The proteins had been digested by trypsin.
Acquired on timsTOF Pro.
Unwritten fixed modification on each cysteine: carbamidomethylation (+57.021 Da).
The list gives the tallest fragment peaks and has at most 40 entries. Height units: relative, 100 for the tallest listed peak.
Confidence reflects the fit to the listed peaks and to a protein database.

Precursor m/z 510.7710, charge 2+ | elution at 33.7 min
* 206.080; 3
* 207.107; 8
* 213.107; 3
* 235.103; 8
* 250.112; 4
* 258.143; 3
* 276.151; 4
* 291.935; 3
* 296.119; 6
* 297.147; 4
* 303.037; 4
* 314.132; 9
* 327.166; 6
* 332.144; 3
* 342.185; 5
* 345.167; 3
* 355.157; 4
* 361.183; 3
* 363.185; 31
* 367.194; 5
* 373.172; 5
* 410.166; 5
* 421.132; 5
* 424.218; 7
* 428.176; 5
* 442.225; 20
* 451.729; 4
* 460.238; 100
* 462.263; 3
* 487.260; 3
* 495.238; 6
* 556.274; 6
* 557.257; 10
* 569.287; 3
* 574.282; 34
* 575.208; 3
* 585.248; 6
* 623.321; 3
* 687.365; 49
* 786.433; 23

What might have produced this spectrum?
SFVLNPSEK
Posterior probability: 99%

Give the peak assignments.
235.103 -> b2; 258.143 -> y2-H2O; 276.151 -> y2; 314.132 -> internal-PSE; 363.185 -> y3; 428.176 -> internal-NPSE; 442.225 -> y4-H2O; 460.238 -> y4; 556.274 -> y5-H2O; 557.257 -> y5-NH3; 574.282 -> y5; 687.365 -> y6; 786.433 -> y7

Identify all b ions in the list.
b2.

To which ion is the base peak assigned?
What appears at m/z 460.238 is y4, namely the last 4 residues (PSEK), charge 1+.